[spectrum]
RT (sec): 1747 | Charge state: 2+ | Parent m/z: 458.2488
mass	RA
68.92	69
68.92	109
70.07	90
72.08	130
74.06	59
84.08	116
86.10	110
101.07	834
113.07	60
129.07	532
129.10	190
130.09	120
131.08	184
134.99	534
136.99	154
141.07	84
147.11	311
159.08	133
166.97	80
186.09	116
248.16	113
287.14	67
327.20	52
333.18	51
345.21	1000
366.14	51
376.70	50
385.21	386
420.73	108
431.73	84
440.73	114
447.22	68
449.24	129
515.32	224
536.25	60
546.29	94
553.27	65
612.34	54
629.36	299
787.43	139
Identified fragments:
y(1)	147.11
y(2)	248.16
y(3)	345.21
y(5)	515.32
y(6)	629.36
y(8)	787.43
b(2)	129.07
b(3)	186.09
b(4)	287.14
y(1)-H2O	129.10
y(1)-NH3	130.09
y(3)-H2O	327.20
y(6)-NH3	612.34
y(8)-H2O++	385.21
y(9)-H2O++	420.73
b(7)-H2O	553.27
a(2)	101.07
parent-H2O++	449.24
int GT-CO	131.08
int GT-H2O	141.07
int GT	159.08
immonium P	70.07
immonium T	74.06
immonium K-NH3	84.08
immonium L/I	86.10
Rank 1: GAGTNGLPTK
Match confidence: high
Modifications: none; Theoretical neutral mass: 914.4821 Da; Error: +1.0 ppm; Share of listed intensity explained: 76%; Cleavages seen: 7 of 9; Source protein: UPF0729 protein C18orf32 homolog (Q91WE4); Location: 52-61; Species: Mus musculus

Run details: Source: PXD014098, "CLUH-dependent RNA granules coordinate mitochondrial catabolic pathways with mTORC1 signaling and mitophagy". Sample species: Mus musculus. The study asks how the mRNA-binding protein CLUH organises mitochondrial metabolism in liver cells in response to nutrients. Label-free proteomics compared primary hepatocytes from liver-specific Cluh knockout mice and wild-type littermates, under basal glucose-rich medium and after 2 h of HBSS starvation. The peptides come from proteins digested with trypsin. Run on Q Exactive, fragmented with HCD.